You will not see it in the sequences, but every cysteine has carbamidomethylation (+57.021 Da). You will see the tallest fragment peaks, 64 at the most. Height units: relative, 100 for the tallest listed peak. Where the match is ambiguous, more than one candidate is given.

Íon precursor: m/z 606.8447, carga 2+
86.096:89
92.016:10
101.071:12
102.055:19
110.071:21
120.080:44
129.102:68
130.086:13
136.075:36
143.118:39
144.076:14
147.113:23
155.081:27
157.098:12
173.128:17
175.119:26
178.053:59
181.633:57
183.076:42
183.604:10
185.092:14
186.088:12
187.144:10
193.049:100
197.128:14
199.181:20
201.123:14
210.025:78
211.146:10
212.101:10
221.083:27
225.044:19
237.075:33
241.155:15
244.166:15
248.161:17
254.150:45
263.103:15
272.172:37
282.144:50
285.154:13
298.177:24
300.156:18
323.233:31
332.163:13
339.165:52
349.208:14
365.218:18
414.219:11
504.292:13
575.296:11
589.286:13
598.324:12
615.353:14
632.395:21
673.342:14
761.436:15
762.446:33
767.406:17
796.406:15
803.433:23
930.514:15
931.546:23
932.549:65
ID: (+27.99)-GPVGLEGLLTTK
Conf.: probable
PTMs: formylation on the N-terminus | Elemental formula: C54H93N13O18 | Monoisotopic mass: 1211.6762 Da | Explained intensity: 32% | Bonds covered: 8 of 11 | From protein: Delta-1-pyrroline-5-carboxylate synthase (Aldh18a1, Q9Z110) | Observed mass: 1211.675 Da
Fragment annotation:
- 86.096: immonium L/I
- 129.102: y1-H2O
- 339.165: b4
- 282.144: b3
- 254.150: a3
- 183.076: b2
- 155.081: a2
- 147.113: y1
- 931.546: y9
- 632.395: y6
- 102.055: immonium E
- 300.156: int(GLE)
- 248.161: y2
- 761.436: y7
- 349.208: y3
- 130.086: y1-NH3
- 598.324: prec-NH3^2+

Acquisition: The sample comes from Mus musculus. Recorded for this sample: material: keratinocytes; genotype: Cre-inducible TurboID-MAP3K1 transgenic. Digestion of the proteins employed trypsin. Spectra were recorded on Orbitrap Eclipse using HCD fragmentation.